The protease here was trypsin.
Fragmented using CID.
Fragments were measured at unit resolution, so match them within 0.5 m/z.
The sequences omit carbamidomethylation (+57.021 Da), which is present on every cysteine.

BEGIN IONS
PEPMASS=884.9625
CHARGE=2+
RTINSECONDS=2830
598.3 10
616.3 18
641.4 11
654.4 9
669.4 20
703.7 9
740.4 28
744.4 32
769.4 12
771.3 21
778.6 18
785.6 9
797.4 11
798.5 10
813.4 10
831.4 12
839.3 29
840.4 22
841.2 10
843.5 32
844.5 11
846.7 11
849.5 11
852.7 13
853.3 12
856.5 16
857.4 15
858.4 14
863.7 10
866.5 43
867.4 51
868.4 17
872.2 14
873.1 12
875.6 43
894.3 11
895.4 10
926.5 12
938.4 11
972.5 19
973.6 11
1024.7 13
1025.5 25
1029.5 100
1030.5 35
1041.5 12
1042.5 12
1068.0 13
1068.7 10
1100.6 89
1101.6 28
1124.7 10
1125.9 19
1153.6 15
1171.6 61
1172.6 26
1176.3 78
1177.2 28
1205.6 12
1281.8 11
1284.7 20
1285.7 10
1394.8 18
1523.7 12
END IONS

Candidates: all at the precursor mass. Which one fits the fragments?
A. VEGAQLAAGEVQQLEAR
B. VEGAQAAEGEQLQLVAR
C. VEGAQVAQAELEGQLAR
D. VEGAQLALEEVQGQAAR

Candidate A.

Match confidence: 99%
Fragment annotation:
598.3 b6
616.3 y5
641.4 a7
669.4 b7
740.4 b8
744.4 y6
769.4 a9
797.4 b9
843.5 y7
844.5 y7 isotope
875.6 p-H2O++
926.5 b10
972.5 y8
973.6 y8 isotope
1025.5 b11
1029.5 y9
1030.5 y9 isotope
1100.6 y10
1101.6 y10 isotope
1153.6 b12
1171.6 y11
1172.6 y11 isotope
1281.8 b13
1284.7 y12
1285.7 y12 isotope
1394.8 b14
1523.7 b15